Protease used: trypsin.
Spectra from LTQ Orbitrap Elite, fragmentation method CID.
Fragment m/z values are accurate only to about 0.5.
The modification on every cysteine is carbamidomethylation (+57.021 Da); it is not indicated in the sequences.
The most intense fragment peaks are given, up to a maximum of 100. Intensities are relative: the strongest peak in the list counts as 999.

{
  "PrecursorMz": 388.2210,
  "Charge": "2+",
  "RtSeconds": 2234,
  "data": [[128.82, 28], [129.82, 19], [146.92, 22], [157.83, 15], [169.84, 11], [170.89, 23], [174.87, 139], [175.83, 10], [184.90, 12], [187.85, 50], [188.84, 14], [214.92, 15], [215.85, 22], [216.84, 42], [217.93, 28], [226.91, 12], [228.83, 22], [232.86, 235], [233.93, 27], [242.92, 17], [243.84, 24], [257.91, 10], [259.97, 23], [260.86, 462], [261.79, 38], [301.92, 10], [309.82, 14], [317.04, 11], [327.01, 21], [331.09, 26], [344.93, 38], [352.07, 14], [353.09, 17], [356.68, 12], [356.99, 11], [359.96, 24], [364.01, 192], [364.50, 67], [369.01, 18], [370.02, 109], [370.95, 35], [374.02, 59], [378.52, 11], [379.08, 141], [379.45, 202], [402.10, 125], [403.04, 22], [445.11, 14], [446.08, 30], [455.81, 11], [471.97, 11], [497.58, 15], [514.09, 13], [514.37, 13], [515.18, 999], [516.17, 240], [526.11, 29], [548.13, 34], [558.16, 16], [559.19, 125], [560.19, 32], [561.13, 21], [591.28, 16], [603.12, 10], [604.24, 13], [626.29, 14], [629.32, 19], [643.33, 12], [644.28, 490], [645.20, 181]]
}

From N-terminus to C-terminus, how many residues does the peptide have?
Number of residues: 7.

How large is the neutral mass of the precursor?
774.427 Da. Working: subtract the proton mass 1.00728 from the m/z, then multiply by 2.

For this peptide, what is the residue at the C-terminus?
Residue: lysine (K).

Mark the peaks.
mz,ion
146.92,y1
232.86,a2
260.86,b2
331.09,y3
374.02,b3
379.08,parent-18^2
402.10,y4
403.04,y4 M+1
515.18,y5
516.17,y5 M+1
644.28,y6
645.20,y6 M+1

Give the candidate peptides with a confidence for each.
MELALAK, 0.99

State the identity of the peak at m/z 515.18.
m/z 515.18 is identified as y5, representing the last 5 residues (LALAK), charge 1+.